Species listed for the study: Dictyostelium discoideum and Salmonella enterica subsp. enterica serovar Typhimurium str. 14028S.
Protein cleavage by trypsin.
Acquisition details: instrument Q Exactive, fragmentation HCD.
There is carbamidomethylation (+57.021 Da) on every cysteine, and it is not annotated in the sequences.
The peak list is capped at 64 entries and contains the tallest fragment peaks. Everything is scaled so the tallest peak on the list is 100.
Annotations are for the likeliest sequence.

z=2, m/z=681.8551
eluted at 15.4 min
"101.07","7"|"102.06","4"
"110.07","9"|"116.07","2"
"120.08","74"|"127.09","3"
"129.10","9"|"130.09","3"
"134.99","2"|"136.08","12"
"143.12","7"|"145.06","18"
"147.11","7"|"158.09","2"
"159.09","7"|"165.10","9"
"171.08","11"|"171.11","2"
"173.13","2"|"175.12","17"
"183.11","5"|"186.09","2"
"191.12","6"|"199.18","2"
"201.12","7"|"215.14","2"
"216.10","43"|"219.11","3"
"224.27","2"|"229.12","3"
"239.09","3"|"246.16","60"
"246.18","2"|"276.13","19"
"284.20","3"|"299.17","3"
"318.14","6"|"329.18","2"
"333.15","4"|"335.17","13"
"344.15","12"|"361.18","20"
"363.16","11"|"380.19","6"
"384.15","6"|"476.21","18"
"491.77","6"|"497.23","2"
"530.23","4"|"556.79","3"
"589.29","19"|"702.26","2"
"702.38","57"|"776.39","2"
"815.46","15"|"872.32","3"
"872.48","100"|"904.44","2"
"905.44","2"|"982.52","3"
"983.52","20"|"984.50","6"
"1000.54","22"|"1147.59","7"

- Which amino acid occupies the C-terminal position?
  Arginine, i.e. R.

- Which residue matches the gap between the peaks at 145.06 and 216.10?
  That is a gap of 71.04, so it matches alanine (A) (residue mass 71.04).

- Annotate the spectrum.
  175.12 y1
246.16 y2
361.18 y3
476.21 y4
589.29 y5
702.38 y6
815.46 y7
872.48 y8
1000.54 y9
145.06 b2
216.10 b3
363.16 b4
158.09 y1-NH3
983.52 y9-NH3
491.77 y9-H2O++
530.23 b6-H2O
335.17 a4
143.12 int GI-CO
171.11 int GI
186.09 int QG
191.12 int AF-CO
201.12 int ID-CO
219.11 int AF
229.12 int ID
276.13 int FQ
284.20 int GIL
299.17 int QGI
333.15 int FQG
101.07 imm. Q
120.08 imm. F

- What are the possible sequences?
  SGAFQGILIDDAR
Confidence: 0.99

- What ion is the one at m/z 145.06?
  The signal at m/z 145.06 is annotated b2: the first 2 residues (SG), charge 1+.

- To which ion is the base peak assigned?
  You are looking at y8 at m/z 872.48, which corresponds to the last 8 residues (GILIDDAR), charge 1+.

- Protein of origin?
  Carboxylic ester hydrolase (DDB_G0279717, Q54WD8, Dictyostelium discoideum), residues 38 to 50.

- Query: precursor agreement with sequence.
  We calculate m/z 681.8542, so the error is +1.3 ppm.